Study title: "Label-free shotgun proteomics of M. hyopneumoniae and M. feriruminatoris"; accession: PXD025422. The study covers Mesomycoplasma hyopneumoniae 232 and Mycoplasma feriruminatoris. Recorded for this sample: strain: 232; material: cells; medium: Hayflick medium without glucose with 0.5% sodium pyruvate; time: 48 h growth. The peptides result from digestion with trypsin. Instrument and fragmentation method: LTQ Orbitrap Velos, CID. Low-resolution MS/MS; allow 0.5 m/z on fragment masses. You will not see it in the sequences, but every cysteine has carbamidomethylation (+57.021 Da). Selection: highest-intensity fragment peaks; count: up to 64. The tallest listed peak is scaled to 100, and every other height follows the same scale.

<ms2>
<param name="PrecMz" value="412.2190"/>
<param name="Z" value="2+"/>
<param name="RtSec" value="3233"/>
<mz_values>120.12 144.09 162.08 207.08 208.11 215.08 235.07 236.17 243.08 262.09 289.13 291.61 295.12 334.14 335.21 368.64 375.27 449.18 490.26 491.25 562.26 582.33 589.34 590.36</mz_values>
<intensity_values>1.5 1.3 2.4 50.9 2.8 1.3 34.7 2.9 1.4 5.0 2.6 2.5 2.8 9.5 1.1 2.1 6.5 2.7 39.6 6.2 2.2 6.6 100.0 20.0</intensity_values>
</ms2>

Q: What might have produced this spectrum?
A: SFVDLSR, secure, 99%

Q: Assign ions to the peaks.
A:
y2+: 262.09
y3+: 375.27
y4+: 490.26
y5+: 589.34
y5++: 295.12
y6++: 368.64
b2+: 235.07
b3+: 334.14
b4+: 449.18
b5+: 562.26
a2+: 207.08
imm F: 120.12
y4+ iso1: 491.25
y5+ iso1: 590.36

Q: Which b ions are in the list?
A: b2, b3, b4 and b5.

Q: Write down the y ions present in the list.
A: y2, y3, y4, y5 and y6.